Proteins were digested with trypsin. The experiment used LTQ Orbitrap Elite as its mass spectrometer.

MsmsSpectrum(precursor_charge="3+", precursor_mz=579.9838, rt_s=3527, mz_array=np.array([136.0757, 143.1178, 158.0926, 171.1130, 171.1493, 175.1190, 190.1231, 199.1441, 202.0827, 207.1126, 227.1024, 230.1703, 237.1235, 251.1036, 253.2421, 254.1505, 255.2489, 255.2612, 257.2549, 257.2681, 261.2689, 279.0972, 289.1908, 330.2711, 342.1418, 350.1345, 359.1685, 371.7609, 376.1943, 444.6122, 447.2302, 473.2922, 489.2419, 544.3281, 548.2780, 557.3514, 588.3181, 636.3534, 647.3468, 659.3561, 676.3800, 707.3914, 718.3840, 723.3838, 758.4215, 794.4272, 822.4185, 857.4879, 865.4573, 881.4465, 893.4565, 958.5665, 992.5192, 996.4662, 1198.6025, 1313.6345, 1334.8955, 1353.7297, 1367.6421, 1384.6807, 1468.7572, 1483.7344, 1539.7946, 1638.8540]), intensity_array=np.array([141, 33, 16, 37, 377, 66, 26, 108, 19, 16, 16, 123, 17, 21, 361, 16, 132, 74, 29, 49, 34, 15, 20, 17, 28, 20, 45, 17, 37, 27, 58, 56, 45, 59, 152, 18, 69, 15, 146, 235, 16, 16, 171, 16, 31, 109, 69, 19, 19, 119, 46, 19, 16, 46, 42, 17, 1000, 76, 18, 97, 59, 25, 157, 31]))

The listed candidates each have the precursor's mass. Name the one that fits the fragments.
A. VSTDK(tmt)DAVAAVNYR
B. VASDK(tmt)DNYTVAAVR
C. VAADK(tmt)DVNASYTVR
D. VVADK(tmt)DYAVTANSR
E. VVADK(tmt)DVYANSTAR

(D)

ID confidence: 0.99
Peak labels: y1 (175.12), y3 (376.19), y4 (447.23), y5 (548.28), y6 (647.35), y7 (718.38), y8 (881.45), y9 (996.47), y10 (1353.73), y11 (1468.76), y12 (1539.79), y13 (1638.85), b2 (199.14), b6 (857.49), y1-NH3 (158.09), y3-NH3 (359.17), a2 (171.15), int. DYA (350.13), int. ADK(tmt) (544.33), int. DK(tmt)D (588.32), int. K(tmt)DY (636.35), int. ADK(tmt)D (659.36), int. K(tmt)DYA (707.39), imm(Y) (136.08), whole tag (230.17)